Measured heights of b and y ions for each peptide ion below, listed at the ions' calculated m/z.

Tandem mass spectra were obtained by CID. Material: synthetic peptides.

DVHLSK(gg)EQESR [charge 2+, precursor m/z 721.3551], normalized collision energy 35
{262.151, 13} y(2)
{276.642, 1} b(5)^2
{352.162, 37} b(3)
{391.194, 8} y(3)
{397.711, 2} b(6)^2
{465.246, 25} b(4)
{519.252, 17} y(4)
{526.262, 4} b(8)^2
{545.778, 3} y(8)^2
{552.278, 9} b(5)
{614.307, 93} y(9)^2
{634.299, 3} b(10)^2
{648.295, 23} y(5)
{663.842, 95} y(10)^2
{794.416, 7} b(6)
{890.433, 17} y(6)
{923.458, 10} b(7)
{977.465, 100} y(7)
{1051.517, 7} b(8)
{1090.549, 41} y(8)
{1180.559, 9} b(9)
{1227.608, 1} y(9)
{1267.591, 3} b(10)

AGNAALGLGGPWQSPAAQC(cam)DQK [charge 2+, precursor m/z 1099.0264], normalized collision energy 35
{385.183, 3} b(5)
{390.198, 5} y(3)
{498.267, 3} b(6)
{550.229, 10} y(4)
{555.289, 1} b(7)
{659.796, 1} y(11)^2
{668.373, 8} b(8)
{678.288, 14} y(5)
{708.322, 13} y(12)^2
{725.394, 4} b(9)
{736.833, 2} y(13)^2
{749.325, 22} y(6)
{765.344, 10} y(14)^2
{782.416, 9} b(10)
{820.362, 3} y(7)
{821.886, 3} y(15)^2
{850.396, 11} y(16)^2
{879.468, 2} b(11)
{906.939, 24} y(17)^2
{917.415, 89} y(8)
{942.457, 13} y(18)^2
{977.976, 9} y(19)^2
{1004.447, 70} y(9)
{1034.997, 9} y(20)^2
{1063.508, 10} y(21)^2
{1065.548, 13} b(12)
{1132.505, 12} y(10)
{1193.606, 24} b(13)
{1280.638, 33} b(14)
{1318.584, 3} y(11)
{1415.637, 40} y(12)
{1448.728, 16} b(16)
{1472.659, 48} y(13)
{1519.765, 17} b(17)
{1529.680, 100} y(14)
{1642.764, 15} y(15)
{1647.824, 15} b(18)
{1699.786, 47} y(16)
{1807.854, 3} b(19)
{1812.870, 8} y(17)
{1883.907, 4} y(18)
{1922.881, 15} b(20)

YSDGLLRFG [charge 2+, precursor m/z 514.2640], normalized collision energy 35
{223.108, 36} y(2)
{251.103, 26} b(2)
{331.703, 2} y(6)^2
{366.130, 10} b(3)
{379.209, 33} y(3)
{389.216, 2} y(7)^2
{403.214, 4} b(7)^2
{423.151, 15} b(4)
{432.732, 4} y(8)^2
{476.748, 26} b(8)^2
{492.293, 100} y(4)
{536.235, 18} b(5)
{605.377, 11} y(5)
{649.319, 11} b(6)
{662.398, 27} y(6)
{777.425, 64} y(7)
{805.420, 34} b(7)
{864.457, 15} y(8)

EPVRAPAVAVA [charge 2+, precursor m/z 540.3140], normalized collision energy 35
{189.123, 4} y(2)
{260.160, 9} y(3)
{359.229, 2} y(4)
{410.737, 1} b(8)^2
{427.266, 1} y(9)^2
{446.256, 31} b(9)^2
{475.793, 3} y(10)^2
{482.272, 11} b(4)
{495.790, 100} b(10)^2
{527.319, 7} y(6)
{553.309, 2} b(5)
{598.356, 4} y(7)
{650.362, 3} b(6)
{721.399, 2} b(7)
{754.457, 2} y(8)
{820.468, 10} b(8)
{891.505, 15} b(9)

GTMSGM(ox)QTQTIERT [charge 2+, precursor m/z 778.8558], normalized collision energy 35
{276.167, 25} y(2)
{290.117, 3} b(3)
{377.149, 5} b(4)
{405.209, 63} y(3)
{434.170, 3} b(5)
{518.293, 40} y(4)
{562.274, 19} y(9)^2
{581.206, 7} b(6)
{590.785, 21} y(10)^2
{619.341, 77} y(5)
{634.301, 32} y(11)^2
{699.821, 47} y(12)^2
{709.264, 19} b(7)
{719.327, 100} b(13)^2
{747.400, 97} y(6)
{750.345, 16} y(13)^2
{810.312, 10} b(8)
{848.447, 40} y(7)
{938.371, 23} b(9)
{976.506, 26} y(8)
{1039.418, 10} b(10)
{1123.541, 15} y(9)
{1152.502, 27} b(11)
{1180.563, 29} y(10)
{1267.595, 21} y(11)
{1281.545, 19} b(12)

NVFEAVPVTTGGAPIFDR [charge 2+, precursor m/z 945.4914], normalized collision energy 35
{437.214, 1} y(3)
{490.230, 1} b(4)
{517.767, 1} y(10)^2
{561.267, 9} b(5)
{615.828, 2} y(12)^2
{647.351, 11} y(5)
{660.335, 23} b(6)
{718.388, 2} y(6)
{757.388, 3} b(7)
{765.402, 1} y(15)^2
{775.410, 4} y(7)
{832.431, 12} y(8)
{838.936, 3} y(16)^2
{856.456, 4} b(8)
{888.470, 1} y(17)^2
{933.479, 4} y(9)
{1034.526, 8} y(10)
{1058.552, 3} b(10)
{1115.573, 2} b(11)
{1133.595, 1} y(11)
{1172.595, 1} b(12)
{1230.648, 100} y(12)
{1243.632, 9} b(13)
{1329.716, 5} y(13)
{1400.753, 2} y(14)
{1453.769, 2} b(15)

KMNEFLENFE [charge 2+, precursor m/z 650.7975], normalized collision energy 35
{260.143, 2} b(2)
{295.129, 19} y(2)
{374.186, 7} b(3)
{409.172, 16} y(3)
{446.715, 2} b(7)^2
{503.228, 32} b(4)
{538.214, 26} y(4)
{577.271, 100} b(9)^2
{763.381, 58} b(6)
{798.367, 15} y(6)
{892.423, 46} b(7)
{927.409, 5} y(7)
{1006.466, 34} b(8)
{1041.452, 8} y(8)
{1153.535, 40} b(9)
{1172.493, 1} y(9)

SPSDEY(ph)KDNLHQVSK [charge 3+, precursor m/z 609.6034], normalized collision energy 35
{185.092, 5} b(2)
{234.145, 9} y(2)
{272.124, 5} b(3)
{299.669, 5} y(5)^2
{333.213, 6} y(3)
{356.211, 4} y(6)^2
{387.151, 8} b(4)
{413.233, 19} y(7)^2
{444.163, 7} b(7)^2
{461.272, 9} y(4)
{470.746, 6} y(8)^2
{501.676, 11} b(8)^2
{516.194, 9} b(5)
{534.793, 11} y(9)^2
{558.698, 8} b(9)^2
{598.331, 32} y(5)
{656.308, 10} y(10)^2
{683.769, 8} b(11)^2
{711.415, 4} y(6)
{720.830, 15} y(11)^2
{747.798, 6} b(12)^2
{759.223, 3} b(6)
{778.343, 47} y(12)^2
{797.333, 11} b(13)^2
{821.859, 100} y(13)^2
{825.458, 6} y(7)
{840.849, 20} b(14)^2
{870.385, 5} y(14)^2
{887.318, 7} b(7)
{940.485, 4} y(8)
{1002.345, 7} b(8)
{1068.580, 2} y(9)
{1116.388, 2} b(9)

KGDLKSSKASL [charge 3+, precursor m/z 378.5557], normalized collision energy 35
{271.668, 3} b(5)^2
{296.669, 4} y(6)^2
{301.151, 48} b(3)
{360.716, 5} y(7)^2
{414.235, 4} b(4)
{417.258, 100} y(8)^2
{418.266, 41} y(4)
{501.783, 4} b(10)^2
{503.282, 14} y(10)^2
{505.298, 3} y(5)
{542.330, 3} b(5)
{592.330, 20} y(6)

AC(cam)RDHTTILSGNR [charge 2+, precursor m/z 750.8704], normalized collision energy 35
{346.183, 3} y(3)
{371.158, 3} b(6)^2
{388.176, 11} b(3)
{421.682, 3} b(7)^2
{431.243, 11} y(8)^2
{433.215, 8} y(4)
{478.224, 5} b(8)^2
{499.773, 2} y(9)^2
{503.203, 90} b(4)
{546.299, 13} y(5)
{578.282, 2} b(10)^2
{606.793, 2} b(11)^2
{635.337, 10} y(11)^2
{640.262, 8} b(5)
{659.383, 11} y(6)
{663.815, 8} b(12)^2
{715.352, 8} y(12)^2
{741.310, 95} b(6)
{760.431, 10} y(7)
{842.357, 3} b(7)
{861.479, 13} y(8)
{955.441, 11} b(8)
{998.538, 100} y(9)
{1068.526, 16} b(9)
{1113.565, 19} y(10)
{1155.557, 2} b(10)
{1212.579, 3} b(11)
{1326.622, 13} b(12)

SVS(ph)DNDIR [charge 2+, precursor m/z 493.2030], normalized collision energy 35
{175.119, 9} y(1)
{187.108, 23} b(2)
{288.203, 100} y(2)
{316.654, 2} y(5)^2
{354.106, 5} b(3)
{400.153, 2} y(6)^2
{403.230, 3} y(3)
{449.687, 4} y(7)^2
{469.133, 6} b(4)
{517.273, 5} y(4)
{583.176, 6} b(5)
{632.300, 7} y(5)
{698.203, 51} b(6)
{799.298, 75} y(6)
{811.287, 2} b(7)